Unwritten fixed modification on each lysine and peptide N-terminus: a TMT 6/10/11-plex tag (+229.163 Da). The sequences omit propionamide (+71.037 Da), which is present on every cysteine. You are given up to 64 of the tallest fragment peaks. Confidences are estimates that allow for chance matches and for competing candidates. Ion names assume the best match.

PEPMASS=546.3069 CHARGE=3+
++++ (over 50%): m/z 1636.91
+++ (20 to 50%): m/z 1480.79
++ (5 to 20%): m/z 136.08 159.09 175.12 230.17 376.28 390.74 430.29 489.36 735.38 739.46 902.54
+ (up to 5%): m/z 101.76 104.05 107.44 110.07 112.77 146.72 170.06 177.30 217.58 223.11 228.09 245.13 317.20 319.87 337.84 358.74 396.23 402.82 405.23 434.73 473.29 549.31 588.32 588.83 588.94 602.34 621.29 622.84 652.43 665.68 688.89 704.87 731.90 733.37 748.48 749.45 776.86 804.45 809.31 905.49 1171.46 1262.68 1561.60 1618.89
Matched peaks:
y1+: 175.12
y5+: 549.31
y6+: 735.38
b2++: 358.74
b4+: 902.54
b6++: 588.32
b7+: 1262.68
b9++: 731.90
y2-NH3+: 245.13
b7-H2O++: 622.84
p+: 1636.91
immonium W: 159.09
whole tag: 230.17
Putative peptide: EKADWSSLSR 90%
Modified residues: only the fixed ones | Elemental formula: C66[13C]8H119N17[15N]2O22 | Monoisotopic mass: 1635.8986 Da | Mass error: +0.2 ppm | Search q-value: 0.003 | Order not shown by the fragments: E1-K2, A3-D4, L8-S9

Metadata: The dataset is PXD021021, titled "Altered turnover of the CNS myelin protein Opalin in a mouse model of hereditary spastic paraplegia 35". Source organism: Mus musculus. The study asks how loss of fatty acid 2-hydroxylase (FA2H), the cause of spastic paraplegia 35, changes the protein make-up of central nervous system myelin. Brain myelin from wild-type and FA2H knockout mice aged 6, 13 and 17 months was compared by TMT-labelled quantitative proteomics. The sample: material: brain myelin; mixed conditions: wild type and FA2H knockout at 6, 13 and 17 months. The protease here was trypsin. MS instrument: LTQ Orbitrap Velos. Note that fragments of known charge are reported as if singly charged.